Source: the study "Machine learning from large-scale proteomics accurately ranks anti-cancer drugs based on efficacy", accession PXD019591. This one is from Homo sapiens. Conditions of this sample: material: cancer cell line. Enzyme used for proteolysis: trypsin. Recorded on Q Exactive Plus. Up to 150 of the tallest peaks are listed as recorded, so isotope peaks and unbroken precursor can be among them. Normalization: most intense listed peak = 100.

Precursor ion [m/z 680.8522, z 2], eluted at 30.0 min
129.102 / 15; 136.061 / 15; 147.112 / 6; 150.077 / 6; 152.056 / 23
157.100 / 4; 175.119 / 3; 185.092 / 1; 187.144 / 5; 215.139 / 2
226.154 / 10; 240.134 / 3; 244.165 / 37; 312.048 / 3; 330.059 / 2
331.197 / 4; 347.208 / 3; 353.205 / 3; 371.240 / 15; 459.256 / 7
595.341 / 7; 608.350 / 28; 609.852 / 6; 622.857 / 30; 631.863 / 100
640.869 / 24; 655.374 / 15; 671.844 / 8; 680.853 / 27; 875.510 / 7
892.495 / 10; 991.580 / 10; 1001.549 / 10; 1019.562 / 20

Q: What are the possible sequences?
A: TIRPAS[Phospho]PVAGSPK
P(correct): 0.99

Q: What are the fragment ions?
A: y1-H2O = 129.102, y1 = 147.112, internal SP = 185.092, a2 = 187.144, b2 = 215.139, y2-H2O = 226.154, y2 = 244.165, y3 = 331.197, b7-H3PO4++ = 353.205, b3 = 371.240, y5 = 459.256, b6-H3PO4 = 608.350, prec-H3PO4++ = 631.863, y7 = 655.374, prec-H2O++ = 671.844, prec++ = 680.853, b9-H3PO4 = 875.510, y10-H3PO4 = 892.495, b11-H3PO4 = 1019.562

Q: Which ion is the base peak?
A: m/z 631.863: prec-H3PO4++, the whole peptide after loss of phosphoric acid.

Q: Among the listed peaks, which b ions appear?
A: b2 and b3.

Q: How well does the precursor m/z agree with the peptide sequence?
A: The mass error is -1.0 ppm, as the calculated m/z is 680.8529.

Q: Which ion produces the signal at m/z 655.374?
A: The signal at m/z 655.374 is annotated y7: the last 7 residues (PVAGSPK), charge 1+.